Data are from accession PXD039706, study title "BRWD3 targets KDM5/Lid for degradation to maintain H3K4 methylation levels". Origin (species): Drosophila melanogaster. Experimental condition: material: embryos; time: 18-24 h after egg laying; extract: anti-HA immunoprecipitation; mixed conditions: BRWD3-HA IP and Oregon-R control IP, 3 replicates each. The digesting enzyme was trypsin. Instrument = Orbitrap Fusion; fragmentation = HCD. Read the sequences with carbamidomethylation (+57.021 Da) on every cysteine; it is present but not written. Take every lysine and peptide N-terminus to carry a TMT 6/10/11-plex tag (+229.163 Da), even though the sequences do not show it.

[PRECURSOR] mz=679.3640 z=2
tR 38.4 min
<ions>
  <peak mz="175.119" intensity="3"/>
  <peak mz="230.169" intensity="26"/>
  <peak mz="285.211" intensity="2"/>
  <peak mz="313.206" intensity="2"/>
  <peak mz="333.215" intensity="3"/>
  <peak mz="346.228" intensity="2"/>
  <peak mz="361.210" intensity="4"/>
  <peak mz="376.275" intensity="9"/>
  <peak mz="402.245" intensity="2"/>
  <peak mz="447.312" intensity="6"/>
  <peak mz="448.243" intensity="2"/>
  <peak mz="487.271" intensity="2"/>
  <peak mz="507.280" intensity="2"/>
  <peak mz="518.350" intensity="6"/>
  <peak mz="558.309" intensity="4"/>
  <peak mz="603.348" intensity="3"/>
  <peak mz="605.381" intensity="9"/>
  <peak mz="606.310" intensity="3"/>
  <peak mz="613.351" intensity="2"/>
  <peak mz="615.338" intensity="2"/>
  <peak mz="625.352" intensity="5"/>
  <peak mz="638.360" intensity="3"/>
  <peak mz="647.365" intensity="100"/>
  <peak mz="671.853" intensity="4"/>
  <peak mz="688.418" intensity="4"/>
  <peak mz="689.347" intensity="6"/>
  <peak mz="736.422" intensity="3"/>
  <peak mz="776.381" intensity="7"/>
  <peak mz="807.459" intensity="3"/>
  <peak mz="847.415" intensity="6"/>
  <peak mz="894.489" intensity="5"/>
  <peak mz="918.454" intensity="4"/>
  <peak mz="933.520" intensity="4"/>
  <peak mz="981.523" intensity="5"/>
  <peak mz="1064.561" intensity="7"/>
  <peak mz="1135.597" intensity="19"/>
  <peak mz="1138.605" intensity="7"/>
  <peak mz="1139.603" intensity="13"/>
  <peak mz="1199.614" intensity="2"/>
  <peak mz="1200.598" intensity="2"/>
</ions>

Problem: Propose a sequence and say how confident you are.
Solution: M(ox)SSAMSAAK - almost certain

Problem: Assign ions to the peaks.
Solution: 647.37 prec-CH4SO++ | 230.17 tag ion | 605.38 y4 | 376.28 y1 | 776.38 b6-CH4SO | 518.35 y3 | 447.31 y2 | 847.42 b7-CH4SO | 689.35 b5-CH4SO | 894.49 y7 | 981.52 y8 | 558.31 b4-CH4SO | 918.45 b8-CH4SO | 736.42 y5 | 807.46 y6 | 487.27 b3-CH4SO

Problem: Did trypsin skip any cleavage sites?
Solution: No, none.

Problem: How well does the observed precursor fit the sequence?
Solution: With a calculated m/z of 679.3646, the error comes to -0.9 ppm.

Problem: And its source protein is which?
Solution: Malate dehydrogenase (Mdh1, Q8MQS7), residues 240 to 248.

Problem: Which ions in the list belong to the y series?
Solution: y1, y2, y3, y4, y5, y6, y7 and y8.